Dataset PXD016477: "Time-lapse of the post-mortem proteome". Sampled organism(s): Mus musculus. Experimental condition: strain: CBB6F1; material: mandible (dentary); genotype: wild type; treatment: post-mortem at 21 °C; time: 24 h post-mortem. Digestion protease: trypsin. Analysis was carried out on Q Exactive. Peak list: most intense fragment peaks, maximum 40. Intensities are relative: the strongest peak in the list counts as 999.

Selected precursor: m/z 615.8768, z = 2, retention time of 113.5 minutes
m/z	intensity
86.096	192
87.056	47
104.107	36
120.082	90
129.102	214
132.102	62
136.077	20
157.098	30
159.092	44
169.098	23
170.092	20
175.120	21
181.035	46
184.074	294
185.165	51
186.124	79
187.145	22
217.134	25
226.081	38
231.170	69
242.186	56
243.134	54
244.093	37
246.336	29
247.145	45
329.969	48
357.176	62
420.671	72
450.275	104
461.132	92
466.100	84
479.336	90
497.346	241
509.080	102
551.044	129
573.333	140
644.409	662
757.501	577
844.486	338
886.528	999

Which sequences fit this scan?
GVLKVFLENVI, 0.99

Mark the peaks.
132.10  y1
231.17  y2
157.10  b2
497.35  b5
644.41  b6
757.50  b7
886.53  b8
479.34  b5-H2O
129.10  a2
242.19  a3
226.08  EN-H2O internal
243.13  LE internal
244.09  EN internal
247.15  VF internal
357.18  LEN internal
86.10  imm L/I
87.06  imm N
120.08  imm F

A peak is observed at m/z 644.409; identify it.
m/z 644.409 is due to b6, that is, the first 6 residues (GVLKVF), charge 1+.

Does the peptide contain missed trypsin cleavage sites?
1, on the C-terminal side of K4.